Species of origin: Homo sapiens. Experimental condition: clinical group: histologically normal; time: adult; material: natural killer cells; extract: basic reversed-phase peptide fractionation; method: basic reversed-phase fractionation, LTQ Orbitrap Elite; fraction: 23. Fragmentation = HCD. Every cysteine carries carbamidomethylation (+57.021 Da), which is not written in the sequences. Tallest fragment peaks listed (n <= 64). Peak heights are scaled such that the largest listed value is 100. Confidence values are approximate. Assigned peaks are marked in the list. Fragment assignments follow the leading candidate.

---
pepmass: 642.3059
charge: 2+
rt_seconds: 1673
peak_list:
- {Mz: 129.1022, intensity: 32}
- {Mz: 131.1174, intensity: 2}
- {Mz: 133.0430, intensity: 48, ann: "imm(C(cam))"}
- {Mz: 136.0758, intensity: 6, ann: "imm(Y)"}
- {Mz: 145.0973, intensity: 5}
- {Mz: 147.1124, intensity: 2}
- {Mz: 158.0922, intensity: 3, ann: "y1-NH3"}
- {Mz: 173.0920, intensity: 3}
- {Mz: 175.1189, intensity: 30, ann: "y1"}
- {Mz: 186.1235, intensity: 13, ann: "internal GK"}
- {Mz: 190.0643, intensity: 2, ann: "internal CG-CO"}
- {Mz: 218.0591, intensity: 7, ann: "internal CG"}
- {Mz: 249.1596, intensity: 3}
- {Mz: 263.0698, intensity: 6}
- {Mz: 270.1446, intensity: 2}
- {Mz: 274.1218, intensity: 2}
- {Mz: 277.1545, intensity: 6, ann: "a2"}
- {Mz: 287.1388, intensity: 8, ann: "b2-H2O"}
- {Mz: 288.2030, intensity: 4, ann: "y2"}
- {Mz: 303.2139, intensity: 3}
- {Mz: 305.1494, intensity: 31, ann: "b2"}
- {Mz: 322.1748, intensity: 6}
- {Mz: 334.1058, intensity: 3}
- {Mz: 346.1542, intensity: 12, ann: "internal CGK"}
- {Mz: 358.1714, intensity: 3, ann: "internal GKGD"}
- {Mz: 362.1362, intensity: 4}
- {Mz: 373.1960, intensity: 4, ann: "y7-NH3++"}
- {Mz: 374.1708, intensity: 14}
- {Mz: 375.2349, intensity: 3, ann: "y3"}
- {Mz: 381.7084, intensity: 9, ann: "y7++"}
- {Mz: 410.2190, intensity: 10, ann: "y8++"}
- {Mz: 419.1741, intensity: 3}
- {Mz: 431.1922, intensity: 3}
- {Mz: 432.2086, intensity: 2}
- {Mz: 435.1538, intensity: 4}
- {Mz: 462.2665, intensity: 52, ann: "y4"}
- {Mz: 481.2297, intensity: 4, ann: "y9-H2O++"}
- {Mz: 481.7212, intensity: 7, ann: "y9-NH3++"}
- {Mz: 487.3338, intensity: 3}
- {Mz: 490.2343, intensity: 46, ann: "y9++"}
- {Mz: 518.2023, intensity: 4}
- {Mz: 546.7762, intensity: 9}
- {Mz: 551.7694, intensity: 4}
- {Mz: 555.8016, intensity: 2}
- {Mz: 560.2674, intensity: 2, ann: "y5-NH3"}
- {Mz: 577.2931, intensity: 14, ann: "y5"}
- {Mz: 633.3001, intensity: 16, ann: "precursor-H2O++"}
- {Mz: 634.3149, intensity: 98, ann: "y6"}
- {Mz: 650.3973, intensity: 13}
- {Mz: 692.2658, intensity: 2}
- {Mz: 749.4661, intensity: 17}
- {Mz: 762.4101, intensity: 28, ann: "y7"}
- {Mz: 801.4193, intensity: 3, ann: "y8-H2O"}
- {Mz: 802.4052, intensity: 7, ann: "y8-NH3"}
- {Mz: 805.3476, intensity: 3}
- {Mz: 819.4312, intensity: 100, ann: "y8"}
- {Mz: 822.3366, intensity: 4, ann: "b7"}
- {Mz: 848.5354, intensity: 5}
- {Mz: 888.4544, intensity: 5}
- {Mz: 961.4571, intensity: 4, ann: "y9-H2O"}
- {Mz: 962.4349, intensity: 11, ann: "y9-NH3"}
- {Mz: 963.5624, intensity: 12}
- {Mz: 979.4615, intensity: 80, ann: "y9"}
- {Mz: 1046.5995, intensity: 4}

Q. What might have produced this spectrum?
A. [+42.0106]-YVCGKGDSSIR, probability 0.99